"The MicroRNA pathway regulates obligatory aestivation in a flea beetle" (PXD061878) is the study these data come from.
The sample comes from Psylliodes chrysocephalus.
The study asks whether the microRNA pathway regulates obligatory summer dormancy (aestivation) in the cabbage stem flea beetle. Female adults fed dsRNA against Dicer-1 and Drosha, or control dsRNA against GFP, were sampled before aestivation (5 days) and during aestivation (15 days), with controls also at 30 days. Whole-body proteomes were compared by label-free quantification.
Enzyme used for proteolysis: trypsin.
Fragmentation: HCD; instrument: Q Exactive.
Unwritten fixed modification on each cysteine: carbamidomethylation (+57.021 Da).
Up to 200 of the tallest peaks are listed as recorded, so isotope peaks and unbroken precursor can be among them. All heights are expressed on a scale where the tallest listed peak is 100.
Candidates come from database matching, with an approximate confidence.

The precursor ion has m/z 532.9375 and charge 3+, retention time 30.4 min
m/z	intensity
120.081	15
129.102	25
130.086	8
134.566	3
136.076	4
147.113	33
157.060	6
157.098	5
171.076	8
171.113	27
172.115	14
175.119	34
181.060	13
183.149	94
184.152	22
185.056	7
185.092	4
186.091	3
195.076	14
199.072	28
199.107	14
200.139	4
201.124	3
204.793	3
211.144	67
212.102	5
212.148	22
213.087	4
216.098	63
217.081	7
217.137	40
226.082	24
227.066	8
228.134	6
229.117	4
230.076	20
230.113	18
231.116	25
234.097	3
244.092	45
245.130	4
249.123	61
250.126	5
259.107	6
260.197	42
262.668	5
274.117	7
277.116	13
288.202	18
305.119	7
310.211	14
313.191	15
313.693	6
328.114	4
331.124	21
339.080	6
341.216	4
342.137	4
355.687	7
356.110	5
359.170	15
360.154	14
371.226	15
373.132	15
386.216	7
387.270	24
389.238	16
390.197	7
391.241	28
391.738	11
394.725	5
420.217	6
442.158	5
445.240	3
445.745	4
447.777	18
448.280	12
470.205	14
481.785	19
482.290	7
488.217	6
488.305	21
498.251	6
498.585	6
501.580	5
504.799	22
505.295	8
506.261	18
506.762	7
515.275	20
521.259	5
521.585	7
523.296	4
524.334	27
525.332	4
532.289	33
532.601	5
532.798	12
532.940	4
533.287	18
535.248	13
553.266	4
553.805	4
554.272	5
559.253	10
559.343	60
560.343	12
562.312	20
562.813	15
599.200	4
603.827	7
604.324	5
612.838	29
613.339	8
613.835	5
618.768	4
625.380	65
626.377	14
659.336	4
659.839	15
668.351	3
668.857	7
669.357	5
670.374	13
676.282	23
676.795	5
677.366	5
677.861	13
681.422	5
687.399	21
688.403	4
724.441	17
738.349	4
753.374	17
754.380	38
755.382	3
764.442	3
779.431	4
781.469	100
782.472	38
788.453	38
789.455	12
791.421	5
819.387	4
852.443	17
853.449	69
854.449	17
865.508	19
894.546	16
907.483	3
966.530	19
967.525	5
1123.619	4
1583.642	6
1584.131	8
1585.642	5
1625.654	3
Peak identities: 175.119 -> y1 +R; 288.202 -> y2 +L; 387.270 -> y3 +V; 524.334 -> y4 +H; 262.668 -> y4++; 625.380 -> y5 +T; 313.191 -> y5++; 724.441 -> y6 +V; 781.469 -> y7 +G; 391.241 -> y7++; 894.546 -> y8 +L; 447.777 -> y8++; 504.799 -> y9++ +N; 1123.619 -> y10 +D; 562.312 -> y10++; 612.838 -> y11++ +T; 677.366 -> y12++ +E; 244.092 -> b2 +NE; 373.132 -> b3 +E; 764.442 -> y7-NH3; 553.805 -> y10-NH3++; 603.827 -> y11-H2O++; 668.351 -> y12-H2O++; 226.082 -> b2-H2O; 227.066 -> b2-NH3; 356.110 -> b3-NH3; 216.098 -> a2; 331.124 -> internal TDN; 371.226 -> internal LGVT; 313.693 -> y5++ isotope; 448.280 -> y8++ isotope; 562.813 -> y10++ isotope; 604.324 -> y11-H2O++ isotope; 613.339 -> y11++ isotope; 613.835 -> y11++ 2nd isotope; 782.472 -> y7 isotope
Assignment: NEETDNLGVTHVLR
Match probability: 0.99
Modified residues: none
Elemental formula: C66H109N21O25
Calculated mass: 1595.7903 Da
Mass error: +0.2 ppm
Intensity explained: 32%
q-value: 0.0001
From protein: Cytochrome b-c1 complex subunit 2, mitochondrial (PSYICH_LOCUS1411, A0A9P0G6Y1)
Protein's organism: Psylliodes chrysocephalus
Neutral mass: 1595.791 Da